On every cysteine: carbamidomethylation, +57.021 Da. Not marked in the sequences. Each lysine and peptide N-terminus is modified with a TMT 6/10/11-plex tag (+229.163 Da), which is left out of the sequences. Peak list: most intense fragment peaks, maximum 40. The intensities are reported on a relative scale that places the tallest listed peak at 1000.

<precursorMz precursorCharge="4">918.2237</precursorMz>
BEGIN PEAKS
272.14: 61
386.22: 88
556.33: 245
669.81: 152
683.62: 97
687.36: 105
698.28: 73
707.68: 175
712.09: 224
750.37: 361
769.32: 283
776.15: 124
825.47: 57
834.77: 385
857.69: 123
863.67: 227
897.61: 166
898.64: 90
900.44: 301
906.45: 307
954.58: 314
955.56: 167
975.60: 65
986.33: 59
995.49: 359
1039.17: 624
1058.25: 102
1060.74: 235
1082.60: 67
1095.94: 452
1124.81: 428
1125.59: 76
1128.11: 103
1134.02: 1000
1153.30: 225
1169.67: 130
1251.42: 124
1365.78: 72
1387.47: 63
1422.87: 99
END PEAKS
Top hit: GMQGPPHPHGIQGGPGSQGIQGPVSQGPLMGLNPR
Estimated probability: 90%
Modifications: only the fixed ones
Chemical formula: C155[13C]4H254N49[15N]O46S2
Calculated monoisotopic mass: 3668.8619 Da
Precursor mass error: +1.0 ppm
Share of listed intensity explained: 86%
Bond coverage: 13 of 34
Source protein: pre-mRNA 3' end processing protein WDR33 (WDR33, Q9C0J8)
Precursor neutral mass: 3668.866 Da
Residues whose order the peaks leave open: G1-Q18, G19-I20, P23-V24, P28-L29, P34-R35
Peak annotations:
ion	m/z
y2	272.14
y3	386.22
y5	556.33
b11 2+ or b19 3+	669.81
y13 2+	683.62
y6	687.36
b20 3+	707.68
y14 2+	712.09
b21 3+	750.37
b22 3+	769.32
y15 2+	776.15
b24 3+	834.77
b25 3+	863.67
y8	897.61
y8 13C	898.64
b26 3+	906.45
y9	954.58
y9 13C	955.56
b18 2+	975.60
b30 3+	1039.17
b31 3+	1058.25
b20 2+	1060.74
y10	1082.60
b32 3+	1095.94
b21 2+	1124.81
b33 3+	1134.02
b22 2+	1153.30
y11	1169.67
b24 2+	1251.42
y13	1365.78
b27 2+	1387.47
y14	1422.87

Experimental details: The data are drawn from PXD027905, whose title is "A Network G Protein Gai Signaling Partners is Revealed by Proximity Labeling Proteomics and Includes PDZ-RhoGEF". The sample derives from Homo sapiens. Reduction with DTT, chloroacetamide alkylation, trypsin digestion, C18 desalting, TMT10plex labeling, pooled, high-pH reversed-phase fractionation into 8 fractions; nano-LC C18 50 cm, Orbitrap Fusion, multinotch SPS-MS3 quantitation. The proteins underwent trypsin digestion. Acquired on Orbitrap Fusion with CID. Fragment masses are of low resolution, good to about 0.5 m/z.